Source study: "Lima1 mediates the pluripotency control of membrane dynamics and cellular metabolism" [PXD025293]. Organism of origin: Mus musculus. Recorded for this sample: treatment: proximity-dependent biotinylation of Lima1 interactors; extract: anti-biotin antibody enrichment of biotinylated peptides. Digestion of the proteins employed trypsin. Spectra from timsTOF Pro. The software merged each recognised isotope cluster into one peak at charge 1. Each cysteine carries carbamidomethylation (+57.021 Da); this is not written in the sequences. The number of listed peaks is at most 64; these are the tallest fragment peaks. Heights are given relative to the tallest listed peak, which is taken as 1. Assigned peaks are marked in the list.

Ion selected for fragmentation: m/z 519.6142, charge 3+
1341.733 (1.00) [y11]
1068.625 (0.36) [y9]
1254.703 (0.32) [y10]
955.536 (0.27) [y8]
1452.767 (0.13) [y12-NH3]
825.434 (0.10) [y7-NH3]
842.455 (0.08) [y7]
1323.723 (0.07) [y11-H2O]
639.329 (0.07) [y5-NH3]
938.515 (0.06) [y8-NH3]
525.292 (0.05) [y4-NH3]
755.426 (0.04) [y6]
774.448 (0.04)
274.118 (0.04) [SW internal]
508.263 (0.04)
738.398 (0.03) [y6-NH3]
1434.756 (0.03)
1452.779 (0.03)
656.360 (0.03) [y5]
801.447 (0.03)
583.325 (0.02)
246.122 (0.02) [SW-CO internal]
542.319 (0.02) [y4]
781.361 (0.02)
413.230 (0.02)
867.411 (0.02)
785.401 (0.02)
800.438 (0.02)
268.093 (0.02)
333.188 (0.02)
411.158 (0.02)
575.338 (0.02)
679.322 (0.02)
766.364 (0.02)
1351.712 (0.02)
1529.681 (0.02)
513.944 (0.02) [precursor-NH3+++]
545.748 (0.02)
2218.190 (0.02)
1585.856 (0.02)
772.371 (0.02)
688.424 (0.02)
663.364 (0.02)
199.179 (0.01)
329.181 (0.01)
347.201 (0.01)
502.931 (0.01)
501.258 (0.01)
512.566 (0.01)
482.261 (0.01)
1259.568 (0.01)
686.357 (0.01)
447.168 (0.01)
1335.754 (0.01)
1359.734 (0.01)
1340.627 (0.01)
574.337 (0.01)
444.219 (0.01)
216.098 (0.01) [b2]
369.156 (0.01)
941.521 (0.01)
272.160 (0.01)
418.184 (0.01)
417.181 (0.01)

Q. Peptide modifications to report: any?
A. No, nothing to report.

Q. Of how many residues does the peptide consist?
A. Number of residues: 13.

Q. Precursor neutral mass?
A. Multiplying (m/z − 1.00728) by 3 gives a neutral mass of 1555.821 Da.

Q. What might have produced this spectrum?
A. SQSWILSVNPNRR
Estimated confidence: almost certain

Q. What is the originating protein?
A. Testis-expressed protein 10 (Tex10, Q3URQ0), residues 205 to 217.

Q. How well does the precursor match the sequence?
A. The calculated m/z is 519.6146, so the error is -0.7 ppm.

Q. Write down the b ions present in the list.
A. b2.

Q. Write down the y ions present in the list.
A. y4, y5, y6, y7, y8, y9, y10 and y11.